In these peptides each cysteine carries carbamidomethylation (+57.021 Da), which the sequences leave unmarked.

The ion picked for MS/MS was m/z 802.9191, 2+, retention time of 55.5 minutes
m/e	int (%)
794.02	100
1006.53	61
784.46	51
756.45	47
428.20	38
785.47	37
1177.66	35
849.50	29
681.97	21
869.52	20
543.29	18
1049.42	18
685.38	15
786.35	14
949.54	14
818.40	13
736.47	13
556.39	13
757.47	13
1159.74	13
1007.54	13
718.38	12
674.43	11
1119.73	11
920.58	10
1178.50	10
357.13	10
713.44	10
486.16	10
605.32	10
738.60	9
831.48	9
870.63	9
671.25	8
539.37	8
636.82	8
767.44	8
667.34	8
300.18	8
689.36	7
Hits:
1) EINEIHIAEQPPSK: very strong
Elemental formula: C70H113N19O24 | Calculated mass: 1603.8206 Da | Error: +1.9 ppm | Explained intensity: 68% | Backbone bonds with an ion: 10 of 13 | Observed mass: 1603.824 Da
Fragment annotation: 794.02 is p-H2O^2+; 1006.53 is y9; 756.45 is y7; 428.20 is y4; 1177.66 is b10; 849.50 is b7; 681.97 is y12^2+; 869.52 is y8; 685.38 is y6; 736.47 is b6; 556.39 is y5; 757.47 is y7 iso1; 1007.54 is y9 iso1; 718.38 is b6-H2O; 1119.73 is y10; 920.58 is b8; 1178.50 is b10 iso1; 357.13 is b3; 486.16 is b4; 738.60 is y13^2+; 831.48 is b7-H2O; 870.63 is y8 iso1; 539.37 is y5-NH3; 667.34 is y6-H2O

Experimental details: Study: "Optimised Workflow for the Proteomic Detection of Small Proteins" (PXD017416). Taxonomy: Bacillus subtilis subsp. subtilis str. 168. Experimental condition: strain: 168 trp+; material: cells; extract: trypsin digest; method: LTQ Orbitrap Elite, CID. The proteins were cleaved with trypsin. Fragmentation was carried out by CID. The fragment scans are low resolution (about ±0.5 m/z).